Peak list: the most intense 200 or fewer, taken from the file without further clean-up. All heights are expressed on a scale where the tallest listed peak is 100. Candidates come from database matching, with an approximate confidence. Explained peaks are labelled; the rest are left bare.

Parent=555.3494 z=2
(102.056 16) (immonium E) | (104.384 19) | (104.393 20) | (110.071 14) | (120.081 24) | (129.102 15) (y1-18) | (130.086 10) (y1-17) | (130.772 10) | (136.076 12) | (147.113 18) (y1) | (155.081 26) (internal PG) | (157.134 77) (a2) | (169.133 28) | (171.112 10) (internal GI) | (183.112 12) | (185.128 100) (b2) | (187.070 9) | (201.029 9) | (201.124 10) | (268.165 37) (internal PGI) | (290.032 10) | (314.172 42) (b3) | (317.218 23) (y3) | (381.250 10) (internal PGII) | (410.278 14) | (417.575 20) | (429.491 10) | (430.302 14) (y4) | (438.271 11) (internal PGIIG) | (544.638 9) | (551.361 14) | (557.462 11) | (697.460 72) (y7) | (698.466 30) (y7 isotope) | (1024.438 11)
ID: LAEVPGIIGIK - 0.99
Monoisotopic mass: 1108.6856 Da | Cleavages seen: 6 of 10 | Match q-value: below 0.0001 | Protein: 4-hydroxy-tetrahydrodipicolinate synthase (dapA_2, A0ABR4R9T3) | Protein positions: 176-186 | Species: Bordetella bronchiseptica | Neutral mass: 1108.684 Da

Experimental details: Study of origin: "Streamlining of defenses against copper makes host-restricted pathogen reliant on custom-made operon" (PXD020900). Biological source: Bordetella bronchiseptica. Conditions of this sample: material: cells; medium: Stainer-Scholte medium. The protein sample was treated with trypsin for digestion. The mass spectrometer was Q Exactive.